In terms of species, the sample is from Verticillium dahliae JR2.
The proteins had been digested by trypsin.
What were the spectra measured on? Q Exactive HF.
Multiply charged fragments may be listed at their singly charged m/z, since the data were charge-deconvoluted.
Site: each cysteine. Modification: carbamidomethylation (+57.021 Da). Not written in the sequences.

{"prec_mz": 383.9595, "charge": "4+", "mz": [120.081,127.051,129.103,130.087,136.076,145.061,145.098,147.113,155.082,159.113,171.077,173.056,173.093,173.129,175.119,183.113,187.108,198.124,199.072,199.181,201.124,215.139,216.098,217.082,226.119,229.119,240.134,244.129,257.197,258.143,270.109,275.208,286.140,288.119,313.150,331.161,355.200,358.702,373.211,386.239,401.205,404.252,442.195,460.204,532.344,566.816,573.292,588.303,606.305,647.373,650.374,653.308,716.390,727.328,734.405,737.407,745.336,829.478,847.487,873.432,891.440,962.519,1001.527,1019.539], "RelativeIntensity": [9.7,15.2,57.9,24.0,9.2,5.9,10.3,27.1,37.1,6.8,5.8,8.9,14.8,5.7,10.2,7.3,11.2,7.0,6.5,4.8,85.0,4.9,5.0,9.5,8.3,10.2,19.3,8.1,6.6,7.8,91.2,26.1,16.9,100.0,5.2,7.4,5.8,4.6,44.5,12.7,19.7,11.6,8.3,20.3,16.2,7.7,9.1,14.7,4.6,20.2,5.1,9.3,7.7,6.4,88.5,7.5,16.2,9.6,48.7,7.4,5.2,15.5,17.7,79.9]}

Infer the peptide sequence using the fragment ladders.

A neutral mass of 1531.809 Da follows from the precursor at m/z 383.9595 with charge 4+.

y ions: C-terminus first, starting mass water plus a proton (19.018):
y1 147.113: +128.095 = K
y2 275.208: +128.095 = K
y3 404.252: +129.044 = E
y4 532.344: +128.092 = K
y5 647.373: +115.029 = D
y6 734.405: +87.032 = S
y7 847.487: +113.082 = L/I
y8 962.519: +115.032 = D
y9 1019.539: +57.020 = G
Subtract the last y ion from the whole peptide (MH+): 513.28 = an unresolved gap

Series: b; read from: N-terminus; start: a proton (1.007):
b2 173.093: +172.086 = tentatively A + T, order unknown
b3 288.119: +115.026 = D
b4 401.205: +113.086 = L/I

From b 401.205, y 1019.539 and the neutral mass: 113.08 = L/I

Combined: (172.086 Da)DLLGDLSDKEKK. These steps give only the mass of each gap. L stands for leucine or isoleucine, which have the same mass.

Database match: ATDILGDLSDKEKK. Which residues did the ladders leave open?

172.086: AT, 172.085 by calculation
Whole peptide: calculated 1531.809 Da, measured 1531.809.

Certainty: very high
Annotation:
y(1)-H2O	129.103
y(1)-NH3	130.087
int GD-CO	145.061
a(2)	145.098
y(1)	147.113
b(2)-H2O	155.082
int GD	173.056
b(2)	173.093
int LS-CO	173.129
int LS-H2O	183.113
int TD-H2O	199.072
int LS	201.124
int TD	217.082
int DI	229.119
int KE-H2O	240.134
int DK	244.129
y(2)-H2O	257.197
int KE	258.143
b(3)-H2O	270.109
y(2)	275.208
int LGD	286.140
b(3)	288.119
int SDK-H2O	313.150
int SDK	331.161
y(6)-H2O++	358.702
a(4)	373.211
y(3)-H2O	386.239
b(4)	401.205
y(3)	404.252
int SDKE	460.204
y(4)	532.344
y(10)++	566.816
y(5)	647.373
y(6)-H2O	716.390
y(6)	734.405
y(7)-H2O	829.478
y(7)	847.487
y(8)	962.519
y(9)-H2O	1001.527
y(9)	1019.539